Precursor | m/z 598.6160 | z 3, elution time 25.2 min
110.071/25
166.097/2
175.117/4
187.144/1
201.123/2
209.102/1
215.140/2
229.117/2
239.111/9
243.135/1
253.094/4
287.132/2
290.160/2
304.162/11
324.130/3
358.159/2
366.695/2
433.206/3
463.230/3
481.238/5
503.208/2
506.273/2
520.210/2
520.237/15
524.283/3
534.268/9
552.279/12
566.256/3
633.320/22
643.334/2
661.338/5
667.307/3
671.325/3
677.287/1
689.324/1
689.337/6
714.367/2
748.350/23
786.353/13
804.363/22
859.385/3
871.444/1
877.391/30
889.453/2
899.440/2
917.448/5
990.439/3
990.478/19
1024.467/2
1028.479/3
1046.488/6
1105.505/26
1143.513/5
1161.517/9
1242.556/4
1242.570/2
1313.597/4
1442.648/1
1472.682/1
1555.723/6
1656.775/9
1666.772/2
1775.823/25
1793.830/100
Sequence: HTLEAHDLEDISEER (confidence 99%)
Chemical formula: C74H116N22O30; Theoretical neutral mass: 1792.8228 Da; Error: +1.9 ppm; Explained intensity: 89%; Cleavages seen: 14 of 14; Protein's organism: Schistosoma haematobium; Observed mass: 1792.826 Da; Order taken from the database: none
Ion assignments:
110.071	immonium H
175.117	y1
187.144	int. TL-CO
201.123	int. IS
209.102	int. AH
215.140	int. TL
229.117	int. DL
239.111	b2
243.135	int. LE
253.094	int. HD
287.132	y2-NH3
304.162	y2
324.130	int. AHD
358.159	int. DLE
433.206	y3
463.230	b4-H2O
481.238	b4
503.208	y4-NH3
520.237	y4
524.283	a5
534.268	b5-H2O
552.279	b5
633.320	y5
661.338	a6
671.325	b6-H2O
689.337	b6
748.350	y6
786.353	b7-H2O
804.363	b7
859.385	y7-H2O
877.391	y7
889.453	a8
899.440	b8-H2O
917.448	b8
990.478	y8
1028.479	b9-H2O
1046.488	b9
1105.505	y9
1143.513	b10-H2O
1161.517	b10
1242.556	y10
1313.597	y11
1442.648	y12
1472.682	b13-H2O
1555.723	y13
1656.775	y14
1793.830	parent

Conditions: The specimen is from Schistosoma haematobium. Sample details: strain: Egyptian strain. Protease for the digest: trypsin. Recorded on TripleTOF 5600.